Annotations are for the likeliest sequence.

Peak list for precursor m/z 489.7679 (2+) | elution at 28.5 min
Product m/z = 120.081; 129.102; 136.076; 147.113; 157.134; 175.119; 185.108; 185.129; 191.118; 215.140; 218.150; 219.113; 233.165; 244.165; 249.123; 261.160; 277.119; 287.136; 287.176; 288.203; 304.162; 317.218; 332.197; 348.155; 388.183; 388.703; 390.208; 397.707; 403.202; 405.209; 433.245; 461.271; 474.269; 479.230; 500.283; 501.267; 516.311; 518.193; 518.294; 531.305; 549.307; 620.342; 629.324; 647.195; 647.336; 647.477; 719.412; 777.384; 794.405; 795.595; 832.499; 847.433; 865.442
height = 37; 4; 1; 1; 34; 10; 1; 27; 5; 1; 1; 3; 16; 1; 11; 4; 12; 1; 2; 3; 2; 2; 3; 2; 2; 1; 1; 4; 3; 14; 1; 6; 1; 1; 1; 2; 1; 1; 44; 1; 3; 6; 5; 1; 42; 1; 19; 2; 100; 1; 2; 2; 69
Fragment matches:
y1 +R 175.119
y2 +E 304.162
y3 +T 405.209
y4 +L 518.294
y5 +E 647.336
y6 +F 794.405
y6(2+) 397.707
y7 +A 865.442
b2 +IA 185.129
b3 +F 332.197
y2-17 287.136
y3-17 388.183
y4-18 500.283
y4-17 501.267
y5-18 629.324
y6-17 777.384
y6-18(2+) 388.703
y7-18 847.433
a2 157.134
internal AF-28 191.118
internal LT 215.140
internal AF 219.113
internal FE-28 249.123
internal FE 277.119
internal AFE 348.155
F immonium 120.081
Best candidate: IAFELTER, 0.99
Elemental formula: C44H71N11O14; Monoisotopic mass: 977.5182 Da; Precursor error: +3.1 ppm; Matched intensity: 84%; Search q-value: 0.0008; Protein's organism: Cellulophaga lytica; Termini: one end was not made by the enzyme

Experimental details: The study's record names Cellulophaga lytica and Pseudosulfitobacter pseudonitzschiae. Experimental condition: material: cells from agar colonies; medium: RMAR agar (1.2% agar). enzyme=trypsin. Run on Orbitrap Exploris 480, fragmented with HCD.